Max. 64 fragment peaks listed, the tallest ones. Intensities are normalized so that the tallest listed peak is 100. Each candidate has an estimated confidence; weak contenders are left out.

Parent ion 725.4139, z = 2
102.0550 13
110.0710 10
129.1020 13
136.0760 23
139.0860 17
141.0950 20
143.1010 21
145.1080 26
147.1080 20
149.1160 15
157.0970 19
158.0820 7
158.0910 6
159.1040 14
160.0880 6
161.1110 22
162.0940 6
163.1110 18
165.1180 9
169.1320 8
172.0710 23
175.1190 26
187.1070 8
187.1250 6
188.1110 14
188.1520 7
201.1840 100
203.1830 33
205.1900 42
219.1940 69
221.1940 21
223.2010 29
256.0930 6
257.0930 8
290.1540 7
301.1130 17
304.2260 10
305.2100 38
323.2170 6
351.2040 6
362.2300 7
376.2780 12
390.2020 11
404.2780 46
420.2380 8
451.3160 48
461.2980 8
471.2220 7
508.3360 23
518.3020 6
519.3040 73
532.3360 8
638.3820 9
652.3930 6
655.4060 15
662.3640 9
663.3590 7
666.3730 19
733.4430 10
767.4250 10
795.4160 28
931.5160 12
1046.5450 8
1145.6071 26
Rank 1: (+304.21)-VDFEFGK(+304.21)
Conf.: near certain
Calculated mass: 1448.8125 Da | Mass error: +0.5 ppm | Share of listed intensity explained: 29% | From protein: NADH dehydrogenase [ubiquinone] 1 beta subcomplex subunit 11, mitochondrial (PTTT1_LOCUS29844, A0A8J9SBR9) | Protein's organism: Phaeodactylum tricornutum | Neutral mass: 1448.813 Da | Order not fixed by the main ion series: none
Peak annotations: b2 at 519.3040, y1 at 451.3160, b1 at 404.2780, whole tag at 305.2100, b4 at 795.4160, y2 at 508.3360, b3 at 666.3730, y3 at 655.4060, immonium E at 102.0550, y5 at 931.5160, y4-NH3 at 767.4250, a3 at 638.3820, y6 at 1046.5450

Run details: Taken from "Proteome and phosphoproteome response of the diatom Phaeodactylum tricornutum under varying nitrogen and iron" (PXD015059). The sample is from Phaeodactylum tricornutum. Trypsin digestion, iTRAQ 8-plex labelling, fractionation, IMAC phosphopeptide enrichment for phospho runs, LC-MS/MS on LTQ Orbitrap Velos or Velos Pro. Peptides were generated by digestion with trypsin. The peptides were measured on LTQ Orbitrap Velos.